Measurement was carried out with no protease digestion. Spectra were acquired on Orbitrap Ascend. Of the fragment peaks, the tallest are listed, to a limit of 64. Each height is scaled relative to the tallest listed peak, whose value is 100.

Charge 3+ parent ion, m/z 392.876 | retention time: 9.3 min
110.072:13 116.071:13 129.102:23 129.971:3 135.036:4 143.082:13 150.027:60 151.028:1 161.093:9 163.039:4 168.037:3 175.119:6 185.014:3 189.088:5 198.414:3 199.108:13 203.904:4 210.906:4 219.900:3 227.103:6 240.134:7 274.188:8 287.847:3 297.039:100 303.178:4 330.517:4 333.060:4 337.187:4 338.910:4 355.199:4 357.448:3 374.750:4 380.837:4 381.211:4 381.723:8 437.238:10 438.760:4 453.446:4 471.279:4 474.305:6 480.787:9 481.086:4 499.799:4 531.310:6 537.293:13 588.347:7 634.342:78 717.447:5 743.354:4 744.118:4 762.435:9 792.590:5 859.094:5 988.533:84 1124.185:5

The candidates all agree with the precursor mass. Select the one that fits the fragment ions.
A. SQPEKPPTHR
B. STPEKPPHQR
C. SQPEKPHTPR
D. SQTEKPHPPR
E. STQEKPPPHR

Selected: B, STPEKPPHQR. Matched b and y ion counts: 1 for A, 8 for B, 1 for C, 1 for D and 3 for E.

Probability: 0.99
Assigned peaks: 988.533 [y8+] | 634.342 [y5+] | 537.293 [y4+] | 110.072 [H immonium] | 437.238 [y7-H2O++] | 762.435 [y6+] | 161.093 [a2+] | 381.723 [y6++] | 175.119 [y1+] | 189.088 [b2+] | 303.178 [y2+] | 355.199 [int PEK] | 337.187 [int PEK-H2O]